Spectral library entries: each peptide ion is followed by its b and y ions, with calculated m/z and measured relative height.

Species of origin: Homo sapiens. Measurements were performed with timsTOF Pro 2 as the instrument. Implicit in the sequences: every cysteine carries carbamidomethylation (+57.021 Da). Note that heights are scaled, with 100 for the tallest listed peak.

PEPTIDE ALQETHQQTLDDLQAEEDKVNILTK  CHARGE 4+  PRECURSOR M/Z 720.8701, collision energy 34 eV
248.1605 <69> = y2+
361.2445 <62> = y3+
408.2711 <62> = y7++
442.2296 <48> = b4+
519.2542 <72> = b9++
543.2773 <40> = b5+
588.3715 <61> = y5+
594.8271 <67> = y10++
630.3457 <100> = y11++
687.4399 <27> = y6+
694.3750 <62> = y12++
808.3948 <45> = b7+
808.4305 <58> = y14++
811.3945 <82> = b14++
865.9440 <77> = y15++
922.4860 <28> = y16++
936.4534 <48> = b8+
973.0098 <64> = y17++
975.9556 <36> = b17++
1037.0392 <63> = y18++
1059.6045 <59> = y9+
1101.0685 <55> = y19++
1169.5979 <32> = y20++
1188.6471 <23> = y10+
1220.1217 <50> = y21++
1259.6842 <22> = y11+

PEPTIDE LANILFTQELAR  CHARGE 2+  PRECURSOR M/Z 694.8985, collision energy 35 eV
246.1561 <7> = y2+
299.1714 <45> = b3+
359.2401 <10> = y3+
412.2554 <63> = b4+
488.2827 <16> = y4+
525.3395 <20> = b5+
616.3413 <36> = y5+
672.4079 <9> = b6+
717.3890 <54> = y6+
773.4556 <5> = b7+
864.4574 <100> = y7+
901.5142 <3> = b8+
977.5414 <93> = y8+
1030.5568 <4> = b9+
1090.6255 <14> = y9+
1143.6409 <10> = b10+
1204.6685 <8> = y10+
1214.6780 <3> = b11+

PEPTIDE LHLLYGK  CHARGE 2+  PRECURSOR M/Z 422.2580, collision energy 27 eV
204.1343 <52> = y2+
251.1503 <86> = b2+
364.2343 <77> = b3+
367.1976 <39> = y3+
477.3184 <41> = b4+
480.2816 <43> = y4+
593.3657 <89> = y5+
640.3817 <100> = b5+
730.4246 <82> = y6+

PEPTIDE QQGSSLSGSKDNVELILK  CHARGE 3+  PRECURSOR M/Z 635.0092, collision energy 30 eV
260.1969 <100> = y2+
314.1459 <51> = b3+
536.3240 <91> = y9++
538.2543 <43> = b11++
579.8401 <91> = y10++
608.3508 <53> = y11++
615.4076 <76> = y5+
644.8101 <46> = b13++
651.8668 <81> = y12++
708.4089 <90> = y13++
714.4760 <62> = y6+
751.9249 <59> = y14++
795.4409 <77> = y15++
823.9516 <74> = y16++
828.5189 <43> = y7+
887.9809 <77> = y17++
943.5459 <25> = y8+
1071.6409 <22> = y9+

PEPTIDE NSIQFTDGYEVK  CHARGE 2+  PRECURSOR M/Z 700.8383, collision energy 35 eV
202.0822 <38> = b2+
246.1812 <45> = y2+
315.1663 <46> = b3+
375.2238 <17> = y3+
443.2249 <49> = b4+
538.2872 <8> = y4+
590.2933 <22> = b5+
595.3086 <62> = y5+
691.3409 <28> = b6+
710.3356 <43> = y6+
806.3679 <44> = b7+
811.3832 <36> = y7+
863.3893 <46> = b8+
958.4517 <100> = y8+
1086.5103 <54> = y9+
1155.4952 <28> = b10+
1199.5942 <22> = y10+
1286.6263 <28> = y11+

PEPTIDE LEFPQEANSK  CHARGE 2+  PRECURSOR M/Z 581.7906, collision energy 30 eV
243.1339 <18> = b2+
348.1877 <15> = y3+
390.2024 <14> = b3+
419.2249 <14> = y4+
548.2675 <11> = y5+
615.3137 <13> = b5+
676.3260 <13> = y6+
773.3788 <100> = y7+
815.3934 <12> = b7+
920.4472 <29> = y8+
929.4363 <14> = b8+
1049.4899 <13> = y9+

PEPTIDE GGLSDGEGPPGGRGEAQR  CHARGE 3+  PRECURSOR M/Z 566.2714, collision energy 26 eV
228.1343 <38> = b3+
315.1663 <38> = b4+
374.2146 <12> = y3+
415.7150 <30> = y8++
430.1932 <35> = b5+
464.2414 <40> = y9++
487.2147 <24> = b6+
512.7678 <30> = y10++
541.2785 <96> = y11++
560.2787 <65> = y5+
605.7998 <34> = y12++
616.2573 <11> = b7+
634.3105 <78> = y13++
673.2787 <13> = b8+
691.8240 <100> = y14++
735.3400 <37> = y15++
791.8821 <21> = y16++

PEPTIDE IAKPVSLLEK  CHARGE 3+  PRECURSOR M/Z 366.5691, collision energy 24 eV
344.7156 <76> = y6++
389.2395 <82> = y3+
393.2420 <59> = y7++
410.2762 <63> = b4+
492.8080 <78> = y9++
502.3235 <82> = y4+
589.3555 <64> = y5+
596.3766 <73> = b6+
688.4240 <52> = y6+
785.4767 <100> = y7+

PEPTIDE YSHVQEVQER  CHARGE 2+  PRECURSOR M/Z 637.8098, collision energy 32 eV
388.1616 <42> = b3+
432.2201 <31> = y3+
487.2299 <77> = b4+
531.2885 <28> = y4+
615.2885 <24> = b5+
660.3311 <52> = y5+
744.3311 <11> = b6+
788.3897 <100> = y6+
843.3995 <11> = b7+
887.4581 <63> = y7+
971.4581 <22> = b8+
1024.5171 <5> = y8+
1100.5007 <32> = b9+
1111.5491 <18> = y9+

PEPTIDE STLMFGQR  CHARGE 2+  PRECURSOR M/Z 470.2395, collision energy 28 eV
302.1711 <8> = b3+
303.1775 <9> = y2+
360.1990 <23> = y3+
433.2115 <3> = b4+
507.2674 <53> = y4+
580.2800 <4> = b5+
637.3014 <6> = b6+
638.3079 <100> = y5+
751.3920 <53> = y6+
852.4396 <6> = y7+

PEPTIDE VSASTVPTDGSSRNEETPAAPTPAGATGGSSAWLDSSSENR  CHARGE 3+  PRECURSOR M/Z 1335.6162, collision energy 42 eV
545.2930 <100> = b6+
794.3275 <12> = y7+
1024.4694 <57> = y21++
1059.9879 <37> = y22++
1078.5088 <67> = b22++
1093.4908 <42> = y9+
1144.0330 <67> = y24++
1194.5568 <53> = y25++
1305.6176 <98> = b28++
1338.5920 <59> = y12+
1380.6208 <11> = y28++

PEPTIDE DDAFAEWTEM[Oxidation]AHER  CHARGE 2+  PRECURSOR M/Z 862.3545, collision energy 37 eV
302.0983 <66> = b3+
512.2576 <46> = y4+
520.2038 <53> = b5+
649.2464 <100> = b6+
788.3356 <48> = y6+
889.3832 <57> = y7+
936.3734 <40> = b8+
1065.4160 <16> = b9+
1075.4625 <11> = y8+
1204.5051 <22> = y9+
1275.5422 <29> = y10+